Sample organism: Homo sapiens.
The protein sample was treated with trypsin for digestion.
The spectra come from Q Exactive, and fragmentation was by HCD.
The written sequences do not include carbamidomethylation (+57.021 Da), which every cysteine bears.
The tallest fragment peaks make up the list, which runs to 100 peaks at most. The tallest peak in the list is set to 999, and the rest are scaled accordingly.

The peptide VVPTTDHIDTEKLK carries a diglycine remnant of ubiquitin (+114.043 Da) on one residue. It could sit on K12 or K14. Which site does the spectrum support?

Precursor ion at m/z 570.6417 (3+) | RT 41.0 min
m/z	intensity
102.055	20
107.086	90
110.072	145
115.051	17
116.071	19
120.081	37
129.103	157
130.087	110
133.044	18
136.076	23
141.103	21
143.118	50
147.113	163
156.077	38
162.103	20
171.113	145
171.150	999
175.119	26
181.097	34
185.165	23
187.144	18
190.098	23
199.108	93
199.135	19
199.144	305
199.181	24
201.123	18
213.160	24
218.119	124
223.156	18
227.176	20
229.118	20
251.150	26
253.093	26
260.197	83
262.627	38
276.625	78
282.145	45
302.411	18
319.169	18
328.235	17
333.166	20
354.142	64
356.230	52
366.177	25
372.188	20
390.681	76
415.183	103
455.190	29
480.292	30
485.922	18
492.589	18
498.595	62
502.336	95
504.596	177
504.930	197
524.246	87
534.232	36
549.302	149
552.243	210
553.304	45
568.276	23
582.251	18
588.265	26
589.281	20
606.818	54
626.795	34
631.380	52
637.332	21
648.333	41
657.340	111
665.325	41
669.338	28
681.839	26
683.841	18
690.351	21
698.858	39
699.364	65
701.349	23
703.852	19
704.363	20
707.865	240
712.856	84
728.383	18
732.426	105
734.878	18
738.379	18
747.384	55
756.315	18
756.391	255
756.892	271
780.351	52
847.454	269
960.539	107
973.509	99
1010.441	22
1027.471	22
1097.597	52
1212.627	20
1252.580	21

So it is K12: VVPTTDHIDTEK[GG]LK. Supporting ion data: y1 at 147.113 and y2 at 260.197. Fit: K12, not K14.

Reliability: very high
Marked peaks: 102.055 [imm. E], 110.072 [imm. H], 129.103 [y1-H2O], 130.087 [y1-NH3], 147.113 [y1], 171.113 [int PT-CO], 171.150 [a2], 181.097 [int PT-H2O], 199.108 [int PT], 199.144 [b2], 201.123 [int ID-CO], 223.156 [int HI-CO], 229.118 [int ID], 251.150 [int HI], 253.093 [int DH], 260.197 [y2], 328.235 [int K[GG]L-CO], 354.142 [int TDH], 356.230 [int K[GG]L], 366.177 [int DHI], 372.188 [int EK[GG]], 415.183 [int PTTD], 455.190 [int TTDH], 502.336 [y3], 504.596 [y12(3+)], 504.930 [y12(3+) 13C], 549.302 [y8(2+)], 552.243 [int PTTDH], 588.265 [int DTEK[GG]], 606.818 [y9(2+)], 631.380 [y4], 648.333 [y10-H2O(2+)], 657.340 [y10(2+)], 665.325 [int PTTDHI], 698.858 [y11-H2O(2+)], 699.364 [y11-H2O(2+) 13C], 707.865 [y11(2+)], 732.426 [y5], 747.384 [y12-H2O(2+)], 756.391 [y12(2+)], 756.892 [y12(2+) 13C], 847.454 [y6], 960.539 [y7], 1097.597 [y8], 1212.627 [y9]